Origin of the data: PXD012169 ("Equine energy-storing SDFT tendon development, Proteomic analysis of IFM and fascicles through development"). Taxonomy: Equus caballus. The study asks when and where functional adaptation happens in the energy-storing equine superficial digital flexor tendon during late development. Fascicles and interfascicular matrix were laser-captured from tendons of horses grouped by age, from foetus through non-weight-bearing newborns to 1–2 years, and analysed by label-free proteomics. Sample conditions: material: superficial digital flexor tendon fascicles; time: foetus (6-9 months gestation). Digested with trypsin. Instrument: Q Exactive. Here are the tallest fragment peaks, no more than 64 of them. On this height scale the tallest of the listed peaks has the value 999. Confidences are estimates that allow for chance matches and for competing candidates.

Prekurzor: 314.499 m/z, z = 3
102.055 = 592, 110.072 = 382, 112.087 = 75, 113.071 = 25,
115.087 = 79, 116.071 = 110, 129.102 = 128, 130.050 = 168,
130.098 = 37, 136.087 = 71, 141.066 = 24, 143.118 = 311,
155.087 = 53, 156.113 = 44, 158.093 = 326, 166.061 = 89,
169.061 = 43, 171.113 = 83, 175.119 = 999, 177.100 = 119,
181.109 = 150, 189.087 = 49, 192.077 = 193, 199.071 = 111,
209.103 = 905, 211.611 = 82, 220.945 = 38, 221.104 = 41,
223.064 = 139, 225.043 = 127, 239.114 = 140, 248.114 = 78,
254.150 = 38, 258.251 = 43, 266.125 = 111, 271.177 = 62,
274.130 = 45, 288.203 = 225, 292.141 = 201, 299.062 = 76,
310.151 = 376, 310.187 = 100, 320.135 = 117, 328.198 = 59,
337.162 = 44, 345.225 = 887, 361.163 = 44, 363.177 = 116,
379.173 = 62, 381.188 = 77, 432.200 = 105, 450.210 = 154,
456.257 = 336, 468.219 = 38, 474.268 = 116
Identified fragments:
175.119 → y1 +R
288.203 → y2 +L
345.225 → y3 +G
474.268 → y4 +E
209.103 → b2 +AH
310.151 → b3 +T
381.188 → b4 +A
468.219 → b5 +S
158.093 → y1-NH3
271.177 → y2-NH3
328.198 → y3-NH3
456.257 → y4-H2O
292.141 → b3-H2O
363.177 → b4-H2O
450.210 → b5-H2O
181.109 → a2
143.118 → internal GL-CO
171.113 → internal GL
221.104 → internal HT-H2O
239.114 → internal HT
102.055 → Imm-E
110.072 → Imm-H
112.087 → Imm-R-NH3
Proposed peptides: {"AHTASEGLR": "confident, 99%"}
Cleavages seen: 7 of 8
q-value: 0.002
Taxon: Equus caballus
Stretches of unproven order: A1-H2